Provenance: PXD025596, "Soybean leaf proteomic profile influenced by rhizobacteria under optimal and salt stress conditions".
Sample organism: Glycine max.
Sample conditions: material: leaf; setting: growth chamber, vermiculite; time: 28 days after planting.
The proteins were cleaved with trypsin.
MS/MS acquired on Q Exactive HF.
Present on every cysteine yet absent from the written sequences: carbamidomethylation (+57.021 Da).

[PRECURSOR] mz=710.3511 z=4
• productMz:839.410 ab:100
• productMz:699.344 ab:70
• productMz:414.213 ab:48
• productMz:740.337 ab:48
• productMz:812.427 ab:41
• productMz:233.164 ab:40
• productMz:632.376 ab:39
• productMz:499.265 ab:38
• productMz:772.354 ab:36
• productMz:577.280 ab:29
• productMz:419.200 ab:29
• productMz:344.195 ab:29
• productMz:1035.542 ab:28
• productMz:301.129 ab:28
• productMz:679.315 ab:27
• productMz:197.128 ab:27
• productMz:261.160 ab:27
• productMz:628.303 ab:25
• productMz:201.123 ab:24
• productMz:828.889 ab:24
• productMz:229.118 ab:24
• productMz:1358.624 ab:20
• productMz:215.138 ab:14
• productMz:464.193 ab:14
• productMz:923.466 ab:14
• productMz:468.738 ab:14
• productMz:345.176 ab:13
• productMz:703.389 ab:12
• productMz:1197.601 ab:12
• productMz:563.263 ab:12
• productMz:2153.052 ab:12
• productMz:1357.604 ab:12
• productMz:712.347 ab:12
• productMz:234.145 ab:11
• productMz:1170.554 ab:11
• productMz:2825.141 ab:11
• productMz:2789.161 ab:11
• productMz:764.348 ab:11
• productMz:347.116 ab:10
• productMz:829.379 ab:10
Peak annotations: y2 +SK 234.145, y4 +HQ 499.265, y5 +E 628.303, y6 +A 699.344, y7 +I 812.427, y10 +EQQ 1197.601, y11 +C 1357.604, y11 2+ 679.315, y12 2+ +W 772.354, y13 2+ +L 828.889, b3 +IYH 414.213, b4 +Y 577.280, b5 +Y 740.337, b6 +V 839.410, b7 2+ +P 468.738, b8 +V 1035.542, b18 2+ 1170.554, y3-H2O 344.195, y3-NH3 345.176, y8-NH3 923.466, a5 712.347, internal VP 197.128, internal FL-CO 233.164, internal FL 261.160, internal YH 301.129, internal WC 347.116, internal YHY 464.193, internal HYYV 563.263
Peptide: IYHYYVPVFLWCEQQIAEHQSK [0.99]
PTMs: only the fixed ones | Precursor mass error: +4.1 ppm | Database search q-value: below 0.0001 | Order taken from the database: I1-H3, E13-Q15, H19-Q20, S21-K22